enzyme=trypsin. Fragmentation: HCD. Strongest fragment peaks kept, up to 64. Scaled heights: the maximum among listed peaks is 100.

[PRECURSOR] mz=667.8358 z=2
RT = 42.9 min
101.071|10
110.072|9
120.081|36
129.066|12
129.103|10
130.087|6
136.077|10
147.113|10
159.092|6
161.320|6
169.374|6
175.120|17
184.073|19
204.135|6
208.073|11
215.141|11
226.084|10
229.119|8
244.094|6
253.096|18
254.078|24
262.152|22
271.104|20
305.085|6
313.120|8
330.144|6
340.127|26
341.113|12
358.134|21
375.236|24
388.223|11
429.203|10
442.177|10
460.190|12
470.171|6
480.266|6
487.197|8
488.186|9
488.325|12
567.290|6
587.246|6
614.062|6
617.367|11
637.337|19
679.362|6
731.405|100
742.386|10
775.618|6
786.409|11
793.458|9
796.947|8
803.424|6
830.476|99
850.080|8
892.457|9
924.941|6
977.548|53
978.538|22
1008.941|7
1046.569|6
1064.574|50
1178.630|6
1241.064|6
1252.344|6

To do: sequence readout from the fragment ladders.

Precursor at m/z 667.8358 and 2+, hence neutral mass 1333.657 Da.

From a start of water plus a proton (19.018), the y ions read from the C-terminal end:
y1 175.120: +156.102 = R
y2 262.152: +87.032 = S
y3 375.236: +113.084 = L/I
y4 488.325: +113.089 = L/I
y5 617.367: +129.042 = E
y6 731.405: +114.038 = N
y7 830.476: +99.071 = V
y8 977.548: +147.072 = F
y9 1064.574: +87.026 = S
y10 1178.630: +114.056 = N
From the final y ion to the whole peptide (MH+): 156.03 = N with the terminal +42.01

b ladder as read from the N-terminus, with a proton (1.007) as the base:
b ion 271.104: +270.097 = a gap of unknown composition
b ion 358.134: +87.030 = S

Peptide: [+42.0106]-NNSFVNEIISR | calculated mass: 1333.663 Da. The steps do not tell L from I, so the letters chosen there are not shown by the ladders.

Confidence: near certain
Interpreted peaks: 731.405 -> y6+ | 830.476 -> y7+ | 977.548 -> y8+ | 1064.574 -> y9+ | 120.081 -> immonium F | 340.127 -> b3-H2O+ | 254.078 -> b2-NH3+ | 375.236 -> y3+ | 262.152 -> y2+ | 358.134 -> b3+ | 271.104 -> b2+ | 253.096 -> b2-H2O+ | 175.120 -> y1+ | 129.066 -> a1+ | 341.113 -> b3-NH3+ | 488.325 -> y4+ | 617.367 -> y5+ | 226.084 -> NE-H2O internal | 488.186 -> b4-NH3+ | 487.197 -> b4-H2O+ | 330.144 -> a3+ | 1178.630 -> y10+ | 587.246 -> b5-NH3+ | 1046.569 -> y9-H2O+ | 480.266 -> y8-H2O++ | 244.094 -> NE internal